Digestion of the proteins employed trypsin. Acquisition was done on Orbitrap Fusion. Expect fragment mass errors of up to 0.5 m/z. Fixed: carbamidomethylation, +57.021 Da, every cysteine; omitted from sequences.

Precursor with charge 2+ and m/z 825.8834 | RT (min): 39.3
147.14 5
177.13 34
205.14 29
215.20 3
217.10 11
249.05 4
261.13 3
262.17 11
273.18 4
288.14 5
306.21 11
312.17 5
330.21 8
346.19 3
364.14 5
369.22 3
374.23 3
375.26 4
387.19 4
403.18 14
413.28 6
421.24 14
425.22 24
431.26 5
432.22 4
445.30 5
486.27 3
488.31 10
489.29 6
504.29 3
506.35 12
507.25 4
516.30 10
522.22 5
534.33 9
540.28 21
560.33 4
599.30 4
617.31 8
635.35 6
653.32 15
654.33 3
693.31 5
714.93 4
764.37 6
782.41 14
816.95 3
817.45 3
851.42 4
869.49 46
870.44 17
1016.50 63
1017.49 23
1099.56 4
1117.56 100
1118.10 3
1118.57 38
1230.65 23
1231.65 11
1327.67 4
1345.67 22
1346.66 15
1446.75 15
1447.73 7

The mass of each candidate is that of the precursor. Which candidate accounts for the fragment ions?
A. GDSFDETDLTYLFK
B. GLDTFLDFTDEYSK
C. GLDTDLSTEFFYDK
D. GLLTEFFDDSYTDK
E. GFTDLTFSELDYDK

The answer is GFTDLTFSELDYDK, option E. Matched b and y ions per candidate: 2 for A, 5 for B, 4 for C, 2 for D and 17 for E.

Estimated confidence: almost certain
Fragment assignments:
y1	147.14
a2	177.13
b2	205.14
y2	262.17
b3-H2O	288.14
b3	306.21
b4-H2O	403.18
b4	421.24
y3	425.22
a5	506.35
b5-H2O	516.30
y4-H2O	522.22
b5	534.33
y4	540.28
b6-H2O	617.31
y5	653.32
y5 M+1	654.33
y6 or b7	782.41
p-H2O(2+)	816.95
y7	869.49
y7 M+1	870.44
y8	1016.50
y8 M+1	1017.49
y9-H2O	1099.56
y9	1117.56
y10	1230.65
y10 M+1	1231.65
y11-H2O	1327.67
y11	1345.67
y11 M+1	1346.66
y12	1446.75
y12 M+1	1447.73